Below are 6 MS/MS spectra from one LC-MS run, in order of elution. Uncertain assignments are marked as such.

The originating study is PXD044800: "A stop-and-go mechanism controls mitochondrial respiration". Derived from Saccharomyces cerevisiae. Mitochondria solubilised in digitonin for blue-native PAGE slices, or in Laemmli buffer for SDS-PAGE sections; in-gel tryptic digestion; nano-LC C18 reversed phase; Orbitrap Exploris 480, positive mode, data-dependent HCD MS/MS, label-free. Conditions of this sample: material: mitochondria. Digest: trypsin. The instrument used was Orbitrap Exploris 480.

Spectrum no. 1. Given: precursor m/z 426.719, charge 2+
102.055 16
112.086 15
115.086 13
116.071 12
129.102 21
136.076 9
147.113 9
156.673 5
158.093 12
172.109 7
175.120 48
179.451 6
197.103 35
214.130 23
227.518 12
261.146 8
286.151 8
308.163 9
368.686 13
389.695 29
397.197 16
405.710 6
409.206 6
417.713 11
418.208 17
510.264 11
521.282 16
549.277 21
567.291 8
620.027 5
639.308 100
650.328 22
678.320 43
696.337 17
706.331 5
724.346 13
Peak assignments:
- 147.113: y1
- 639.308: y5
- 696.337: y6
- 214.130: b2
- 706.331: b6
- 129.102: y1-H2O
- 678.320: y6-H2O
- 197.103: b2-NH3
- 417.713: precursor-H2O++
- 418.208: precursor-NH3++
- 112.086: immonium R-NH3
- 136.076: immonium Y
Shortlist:
  RGTNNYK [tentative]

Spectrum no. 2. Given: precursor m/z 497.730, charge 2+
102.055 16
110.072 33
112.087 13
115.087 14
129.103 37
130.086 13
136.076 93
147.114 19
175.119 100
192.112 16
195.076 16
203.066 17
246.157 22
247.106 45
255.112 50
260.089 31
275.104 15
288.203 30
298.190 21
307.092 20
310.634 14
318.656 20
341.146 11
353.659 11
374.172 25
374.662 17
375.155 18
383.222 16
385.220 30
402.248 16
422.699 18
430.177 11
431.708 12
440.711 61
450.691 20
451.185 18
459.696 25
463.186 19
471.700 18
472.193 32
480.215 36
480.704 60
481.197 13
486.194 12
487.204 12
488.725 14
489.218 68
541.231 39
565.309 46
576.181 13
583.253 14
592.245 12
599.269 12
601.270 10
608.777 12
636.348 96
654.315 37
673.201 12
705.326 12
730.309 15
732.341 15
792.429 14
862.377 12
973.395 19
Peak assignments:
- 175.119: y1
- 288.203: y2
- 402.248: y3
- 541.231: y4
- 654.315: y5
- 440.711: y7++
- 341.146: b3
- 385.220: y3-NH3
- 318.656: y5-H2O++
- 431.708: y7-H2O++
- 195.076: b2-NH3
- 576.181: b5-NH3
- 488.725: precursor-H2O++
- 489.218: precursor-NH3++
- 102.055: immonium E
- 112.087: immonium R-NH3
Shortlist:
  NPEIDNLR plus an aluminium ion in place of three protons (+23.958 Da), site not determined [good]

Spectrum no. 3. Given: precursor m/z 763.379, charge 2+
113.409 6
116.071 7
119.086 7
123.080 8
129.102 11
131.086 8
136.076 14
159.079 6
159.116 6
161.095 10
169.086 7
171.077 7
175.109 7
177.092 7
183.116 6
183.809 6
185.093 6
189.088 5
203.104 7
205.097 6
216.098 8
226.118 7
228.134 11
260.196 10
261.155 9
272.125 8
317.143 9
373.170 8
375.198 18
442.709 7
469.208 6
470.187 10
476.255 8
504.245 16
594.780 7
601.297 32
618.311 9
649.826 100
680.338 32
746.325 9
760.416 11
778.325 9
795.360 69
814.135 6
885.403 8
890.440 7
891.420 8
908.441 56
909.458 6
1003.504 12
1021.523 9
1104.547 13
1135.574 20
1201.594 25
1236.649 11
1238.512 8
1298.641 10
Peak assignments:
- 261.155: y2
- 375.198: y3
- 680.338: y6
- 795.360: y7
- 908.441: y8
- 1021.523: y9
- 1135.574: y10
- 189.088: b2
- 618.311: b6
- 129.102: y1-H2O
- 778.325: y7-NH3
- 890.440: y8-H2O
- 891.420: y8-NH3
- 1003.504: y9-H2O
- 171.077: b2-H2O
- 272.125: b3-H2O
- 373.170: b4-H2O
- 161.095: a2
- 317.143: internal TTN
Shortlist:
  TSTTNLLN[+0.9840]GTFNNK [firm]
Elemental formula: C64H104N18O25; Explained intensity: 42%; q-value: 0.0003; Order taken from the database: T1-S2, G9-F11, N13-K14

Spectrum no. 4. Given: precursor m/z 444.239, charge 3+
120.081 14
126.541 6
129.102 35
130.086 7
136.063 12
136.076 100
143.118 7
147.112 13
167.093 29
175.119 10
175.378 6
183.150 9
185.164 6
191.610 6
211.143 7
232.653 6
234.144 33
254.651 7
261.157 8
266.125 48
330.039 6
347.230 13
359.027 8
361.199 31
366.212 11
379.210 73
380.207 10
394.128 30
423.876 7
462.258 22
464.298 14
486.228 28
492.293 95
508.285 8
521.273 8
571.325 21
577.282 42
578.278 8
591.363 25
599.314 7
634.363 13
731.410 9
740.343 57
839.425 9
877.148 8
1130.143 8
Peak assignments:
- 147.112: y1
- 234.144: y2
- 347.230: y3
- 462.258: y4
- 577.282: y5
- 740.343: y6
- 839.425: y7
- 266.125: b2
- 379.210: b3
- 492.293: b4
- 591.363: b5
- 129.102: y1-H2O
- 130.086: y1-NH3
- 361.199: b3-H2O
- 167.093: a1
- 464.298: a4
- 136.076: immonium Y
Shortlist:
  H[+57.0215]ALIVYDDLSK [tentative]
  [+57.0215]-HALIVYDDLSK [speculative]
The site of the modification is ambiguous.

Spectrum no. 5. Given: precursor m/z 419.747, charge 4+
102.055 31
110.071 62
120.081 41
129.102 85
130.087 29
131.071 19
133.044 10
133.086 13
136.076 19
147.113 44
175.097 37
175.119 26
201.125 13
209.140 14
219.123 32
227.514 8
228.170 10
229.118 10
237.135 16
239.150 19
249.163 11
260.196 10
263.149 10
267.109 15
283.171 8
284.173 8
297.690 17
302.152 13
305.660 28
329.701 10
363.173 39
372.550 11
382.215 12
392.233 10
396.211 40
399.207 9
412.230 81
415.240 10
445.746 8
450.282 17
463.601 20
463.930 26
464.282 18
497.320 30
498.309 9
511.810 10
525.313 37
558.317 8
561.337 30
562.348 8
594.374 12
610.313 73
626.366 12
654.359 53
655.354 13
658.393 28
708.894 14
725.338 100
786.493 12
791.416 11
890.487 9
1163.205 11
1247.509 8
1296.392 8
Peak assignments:
- 147.113: y1
- 260.196: y2
- 464.282: y4
- 561.337: y5
- 658.393: y6
- 329.701: y6++
- 786.493: y7
- 511.810: y9++
- 284.173: b2
- 412.230: b4
- 525.313: b5
- 654.359: b6
- 791.416: b7
- 396.211: b7++
- 890.487: b8
- 445.746: b8++
- 558.317: b10++
- 372.550: b10+++
- 708.894: b13++
- 129.102: y1-H2O
- 130.087: y1-NH3
- 497.320: a5
- 626.366: a6
- 415.240: precursor-H2O++++
- 209.140: internal HV-CO
- 228.170: internal VK
- 237.135: internal HV
- 267.109: internal EH
- 302.152: internal PGF
- 102.055: immonium E
- 110.071: immonium H
- 120.081: immonium F
Shortlist:
  [+27.9949]-RVAGIEHVKPPGFIK [fair]

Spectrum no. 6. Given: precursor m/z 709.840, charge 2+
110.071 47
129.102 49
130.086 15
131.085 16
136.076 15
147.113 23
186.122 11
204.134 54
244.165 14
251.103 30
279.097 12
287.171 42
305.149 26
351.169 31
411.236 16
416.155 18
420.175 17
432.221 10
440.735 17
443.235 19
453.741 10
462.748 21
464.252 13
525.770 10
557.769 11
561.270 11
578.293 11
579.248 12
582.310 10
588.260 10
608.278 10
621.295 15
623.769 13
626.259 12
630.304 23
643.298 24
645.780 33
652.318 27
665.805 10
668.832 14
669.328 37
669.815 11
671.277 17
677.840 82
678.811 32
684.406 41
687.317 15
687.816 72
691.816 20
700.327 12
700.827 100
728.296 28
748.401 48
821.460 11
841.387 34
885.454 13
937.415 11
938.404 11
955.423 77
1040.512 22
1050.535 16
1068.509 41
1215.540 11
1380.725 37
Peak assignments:
- 147.113: y1
- 204.134: y2
- 351.169: y3
- 464.252: y4
- 578.293: y5
- 748.401: y7
- 885.454: y8
- 443.235: y8++
- 557.769: y10++
- 305.149: b2
- 420.175: b3
- 671.277: b5
- 728.296: b6
- 841.387: b7
- 955.423: b8
- 1068.509: b9
- 1215.540: b10
- 608.278: b10++
- 129.102: y1-H2O
- 130.086: y1-NH3
- 186.122: y2-H2O
- 287.171: y3-CH4SO
- 561.270: y5-NH3
- 684.406: y7-CH4SO
- 821.460: y8-CH4SO
- 411.236: y8-CH4SO++
- 1050.535: y10-CH4SO
- 525.770: y10-CH4SO++
- 937.415: b8-H2O
- 938.404: b8-NH3
- 1040.512: a9
- 677.840: precursor-CH4SO++
- 700.827: precursor-H2O++
- 110.071: immonium H
- 136.076: immonium Y
Shortlist:
  [+27.9949]-YLDNHGLNIM[+15.9949]GK [good]
Elemental formula: C61H95N17O20S; Explained intensity: 63%; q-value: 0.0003; Order taken from the database: Y1-L2